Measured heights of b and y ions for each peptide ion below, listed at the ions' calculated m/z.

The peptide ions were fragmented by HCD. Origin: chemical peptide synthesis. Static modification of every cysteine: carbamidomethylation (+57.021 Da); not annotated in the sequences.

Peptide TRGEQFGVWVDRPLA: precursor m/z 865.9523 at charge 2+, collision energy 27
258.156 9 b2
300.192 19 y3
444.220 17 b4
456.293 100 y4
716.360 76 b12^2
821.428 27 b14^2
856.468 21 y7
875.437 12 b8
1012.557 13 y9
1061.516 8 b9
1159.626 10 y10
1275.612 75 b11
1287.684 13 y11
1473.749 9 y13

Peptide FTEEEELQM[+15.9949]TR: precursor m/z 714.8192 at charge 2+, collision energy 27
175.119 14 y1
249.123 62 b2
276.167 30 y2
332.676 2 y5^2
378.166 18 b3
423.202 55 y3
461.719 3 y7^2
507.209 25 b4
526.240 3 y8^2
551.261 100 y4
590.761 10 y9^2
636.251 15 b5
641.285 15 y10^2
664.345 77 y5
765.294 15 b6
793.387 84 y6
878.378 8 b7
922.430 86 y7
1006.436 5 b8
1051.472 78 y8
1153.472 3 b9
1180.515 82 y9
1254.519 1 b10
1281.563 13 y10

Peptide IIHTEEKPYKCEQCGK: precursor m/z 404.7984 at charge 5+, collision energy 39
147.113 52 y1
204.134 77 y2
362.187 5 b6^2
364.165 100 y3
364.234 10 b3
390.507 6 y9^3
455.199 21 y7^2
492.223 30 y4
536.731 19 y8^2
585.258 29 y9^2
621.266 29 y5
625.291 13 b15^3
649.305 5 y10^2
781.297 92 y6
909.392 52 y7
1072.455 24 y8
1169.508 20 y9

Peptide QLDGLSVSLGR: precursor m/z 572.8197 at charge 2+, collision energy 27
175.119 3 y1
232.140 8 y2
242.150 11 b2
309.682 1 y6^2
345.224 7 y3
357.177 3 b3
366.224 1 y7^2
414.198 4 b4
432.257 38 y4
452.248 1 y9^2
508.790 1 y10^2
527.282 3 b5
531.325 26 y5
614.314 1 b6
618.357 100 y6
731.441 9 y7
788.462 24 y8
903.489 63 y9
913.499 1 b9
1016.573 6 y10

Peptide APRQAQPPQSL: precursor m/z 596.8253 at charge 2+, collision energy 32
132.102 3 y1
169.097 1 b2
219.134 7 y2
325.198 1 b3
326.680 4 b6^2
347.193 1 y3
375.206 9 b7^2
423.733 7 b8^2
444.245 8 y4
453.257 1 b4
487.762 9 b9^2
524.294 6 b5
531.278 6 b10^2
541.298 60 y5
561.307 1 y10^2
652.353 100 b6
669.357 1 y6
749.405 4 b7
846.458 1 b8
974.517 9 b9
1024.553 1 y9
1061.549 1 b10

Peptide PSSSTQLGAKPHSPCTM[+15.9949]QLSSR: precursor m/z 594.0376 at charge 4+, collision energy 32
175.119 18 y1
185.092 48 b2
262.151 10 y2
272.124 8 b3
349.183 88 y3
359.156 7 b4
369.184 7 y6^2
397.875 5 b12^3
426.886 9 b13^3
460.204 16 b5
462.267 81 y4
512.581 13 b15^3
548.250 100 y9^2
558.268 6 y15^3
588.262 53 b6
590.326 81 y5
591.766 20 y10^2
595.275 5 b17^3
595.963 7 y16^3
596.309 33 b12^2
639.826 25 b13^2
660.295 7 y11^2
672.331 6 y18^3
701.342 23 y19^3
701.346 23 b7
708.822 65 y12^2
730.353 23 y20^3
737.361 26 y6
759.363 39 y21^3
768.367 9 b15^2
772.869 17 y13^2
808.388 14 y14^2
818.891 9 b16^2
829.405 14 b9
836.898 97 y15^2
838.409 44 y7
893.440 47 y16^2
956.438 6 b18^2
957.470 14 y17^2
998.439 14 y8
1095.492 45 y9
1182.524 17 y10
1416.636 15 y12

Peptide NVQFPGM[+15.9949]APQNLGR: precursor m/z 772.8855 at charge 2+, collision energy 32
175.119 4 y1
214.119 35 b2
232.140 11 y2
342.177 75 b3
345.224 4 y3
378.212 1 y7^2
451.729 1 y8^2
459.267 4 y4
489.246 13 b4
528.766 42 y10^2
587.326 1 y5
602.301 13 y11^2
643.320 1 b6
666.330 1 y12^2
684.379 35 y6
755.416 16 y7
790.355 1 b7
861.392 1 b8
902.451 3 y8
959.473 9 y9
1056.526 100 y10
1203.594 21 y11
1331.652 5 y12